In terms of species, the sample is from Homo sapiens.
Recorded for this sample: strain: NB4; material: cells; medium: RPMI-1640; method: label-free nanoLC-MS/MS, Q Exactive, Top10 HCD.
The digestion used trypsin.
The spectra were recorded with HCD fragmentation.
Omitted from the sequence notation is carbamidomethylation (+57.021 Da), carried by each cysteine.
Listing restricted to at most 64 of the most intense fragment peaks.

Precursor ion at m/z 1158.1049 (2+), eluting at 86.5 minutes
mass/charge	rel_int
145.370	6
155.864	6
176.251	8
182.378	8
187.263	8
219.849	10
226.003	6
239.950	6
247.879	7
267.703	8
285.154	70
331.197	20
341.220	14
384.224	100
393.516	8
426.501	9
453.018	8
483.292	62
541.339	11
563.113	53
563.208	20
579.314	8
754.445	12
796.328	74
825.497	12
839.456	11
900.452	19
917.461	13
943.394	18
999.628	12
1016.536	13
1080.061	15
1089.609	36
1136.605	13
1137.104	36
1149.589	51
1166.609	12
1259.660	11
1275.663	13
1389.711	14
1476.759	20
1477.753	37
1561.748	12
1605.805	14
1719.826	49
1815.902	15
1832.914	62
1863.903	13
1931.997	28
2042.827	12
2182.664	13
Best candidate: [+43.0058]-LQVVLNESNADTYAGRPLPSK
Estimated probability: 99%
Runners-up: none close
Elemental formula: C100H163N29O34 | Calculated monoisotopic mass: 2314.1917 Da | Precursor mass error: +1.5 ppm | Protein match: Structural maintenance of chromosomes flexible hinge domain-containing protein 1 (SMCHD1, A6NHR9) | Residues the ladder does not order: A10-D11, T12-Y13, G15-R16, P17-L18, P19-K21
Fragment matches:
m/z 331.197: y3
m/z 541.339: y5
m/z 754.445: y7
m/z 825.497: y8
m/z 1089.609: y10
m/z 1275.663: y12
m/z 1389.711: y13
m/z 1476.759: y14
m/z 1605.805: y15
m/z 1719.826: y16
m/z 1832.914: y17
m/z 1931.997: y18
m/z 1080.061: y20²⁺
m/z 285.154: b2
m/z 384.224: b3
m/z 483.292: b4
m/z 839.456: b7
m/z 1561.748: b14
m/z 1815.902: y17-NH3
m/z 1149.589: prec-NH3²⁺